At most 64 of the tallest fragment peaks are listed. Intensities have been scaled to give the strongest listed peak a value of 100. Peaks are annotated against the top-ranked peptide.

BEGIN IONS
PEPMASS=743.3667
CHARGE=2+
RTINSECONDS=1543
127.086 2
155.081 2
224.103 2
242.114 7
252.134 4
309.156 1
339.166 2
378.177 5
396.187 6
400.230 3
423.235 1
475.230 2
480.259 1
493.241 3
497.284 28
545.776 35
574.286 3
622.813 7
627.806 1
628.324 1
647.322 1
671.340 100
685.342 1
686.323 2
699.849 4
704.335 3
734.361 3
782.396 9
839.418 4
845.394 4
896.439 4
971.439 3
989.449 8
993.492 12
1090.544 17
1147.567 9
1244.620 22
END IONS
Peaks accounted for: 127.086 -> internal GP-28, 155.081 -> internal GP, 224.103 -> b3-18, 242.114 -> b3, 252.134 -> internal GPP, 309.156 -> internal GPPG, 339.166 -> b4, 378.177 -> b5-18, 396.187 -> b5, 400.230 -> y4, 475.230 -> b6-18, 480.259 -> y5-17, 493.241 -> b6, 497.284 -> y5, 545.776 -> y12^2, 574.286 -> y13^2, 622.813 -> y14^2, 628.324 -> y6, 671.340 -> y15^2, 685.342 -> y7, 686.323 -> b9-18, 699.849 -> y16^2, 704.335 -> b9, 734.361 -> prec-18^2, 782.396 -> y8, 839.418 -> y9, 896.439 -> y10, 971.439 -> b12-18, 989.449 -> b12, 993.492 -> y11, 1090.544 -> y12, 1147.567 -> y13, 1244.620 -> y14
ID: SGPPGPPGGPGMPPGGR[Methyl]
Estimated confidence: 99%
Mods: methylation on R17; Chemical formula: C64H100N20O19S; Precursor error: -0.4 ppm; Matched intensity: 98%; Cleavages seen: 13 of 16; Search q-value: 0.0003; From protein: Far upstream element-binding protein 2 (KHSRP, Q92945); Protein's organism: Homo sapiens

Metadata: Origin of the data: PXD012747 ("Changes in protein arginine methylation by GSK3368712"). The sample material stems from Homo sapiens. The study asks how inhibiting Type I protein arginine methyltransferases with GSK3368712 changes arginine methylation in cancer cell lines. Cells were treated with DMSO, GSK3368712, the PRMT5 inhibitor GSK3203591 or both for 4 days. Methylated peptides were enriched with antibodies against monomethyl, asymmetric dimethyl and symmetric dimethyl arginine. Enzyme: trypsin. The fragmentation method was HCD.